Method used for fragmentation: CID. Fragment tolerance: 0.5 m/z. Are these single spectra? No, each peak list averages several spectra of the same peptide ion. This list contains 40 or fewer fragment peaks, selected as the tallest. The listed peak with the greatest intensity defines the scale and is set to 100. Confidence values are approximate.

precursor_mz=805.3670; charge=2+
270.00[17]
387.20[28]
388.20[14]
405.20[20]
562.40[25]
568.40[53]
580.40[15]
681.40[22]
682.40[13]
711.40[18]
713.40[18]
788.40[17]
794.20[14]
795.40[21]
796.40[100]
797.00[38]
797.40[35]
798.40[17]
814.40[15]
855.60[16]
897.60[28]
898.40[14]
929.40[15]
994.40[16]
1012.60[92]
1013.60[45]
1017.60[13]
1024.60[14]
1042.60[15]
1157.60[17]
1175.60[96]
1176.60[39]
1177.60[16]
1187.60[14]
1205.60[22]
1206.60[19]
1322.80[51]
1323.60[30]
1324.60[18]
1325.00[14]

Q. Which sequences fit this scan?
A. STVFYDTDLYEEK
Posterior probability: 99%

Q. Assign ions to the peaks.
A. {"387.20": "y3-H2O", "405.20": "y3", "568.40": "y4", "580.40": "b5-H2O", "681.40": "y5", "711.40": "y11++", "713.40": "b6", "814.40": "b7", "897.60": "y7", "898.40": "y7 iso1", "929.40": "b8", "1012.60": "y8", "1013.60": "y8 iso1", "1024.60": "b9-H2O", "1042.60": "b9", "1157.60": "y9-H2O", "1175.60": "y9", "1176.60": "y9 iso1", "1187.60": "b10-H2O", "1205.60": "b10", "1206.60": "b10 iso1", "1322.80": "y10"}

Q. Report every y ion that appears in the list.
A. y3, y4, y5, y7, y8, y9, y10 and y11.